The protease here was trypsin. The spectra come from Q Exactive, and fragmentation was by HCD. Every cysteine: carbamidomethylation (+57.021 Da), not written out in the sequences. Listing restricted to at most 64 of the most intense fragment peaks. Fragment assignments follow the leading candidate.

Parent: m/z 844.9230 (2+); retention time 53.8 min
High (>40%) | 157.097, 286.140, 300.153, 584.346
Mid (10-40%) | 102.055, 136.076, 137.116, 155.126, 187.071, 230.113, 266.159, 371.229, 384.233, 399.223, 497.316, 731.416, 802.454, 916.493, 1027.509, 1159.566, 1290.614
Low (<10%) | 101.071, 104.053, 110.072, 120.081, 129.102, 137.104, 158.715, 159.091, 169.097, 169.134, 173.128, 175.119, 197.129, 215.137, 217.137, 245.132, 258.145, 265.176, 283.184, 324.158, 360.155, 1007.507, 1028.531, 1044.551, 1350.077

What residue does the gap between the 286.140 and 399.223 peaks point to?
Gap: 113.083 | Match: leucine or isoleucine (L/I) | Residue mass: 113.084

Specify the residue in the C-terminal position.
Lysine (K).

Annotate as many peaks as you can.
155.126 -> y1 +K(+8.01), 283.184 -> y2 +Q, 384.233 -> y3 +T, 497.316 -> y4 +L, 584.346 -> y5 +S, 731.416 -> y6 +F, 802.454 -> y7 +A, 916.493 -> y8 +N, 1044.551 -> y9 +Q, 1159.566 -> y10 +D, 1290.614 -> y11 +M, 157.097 -> b2 +VG, 286.140 -> b3 +E, 399.223 -> b4 +L, 137.116 -> y1-H2O, 265.176 -> y2-H2O, 266.159 -> y2-NH3, 129.102 -> a2, 258.145 -> a3, 371.229 -> a4, 187.071 -> int. GE, 197.129 -> int. LT-H2O, 215.137 -> int. LT, 217.137 -> int. LM-CO, 230.113 -> int. TQ, 245.132 -> int. LM, 300.153 -> int. GEL, 360.155 -> int. LMD, 101.071 -> Imm-Q, 102.055 -> Imm-E, 104.053 -> Imm-M, 120.081 -> Imm-F

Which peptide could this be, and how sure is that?
VGELMDQNAFSLTQK(+8.01) (near certain, 99%)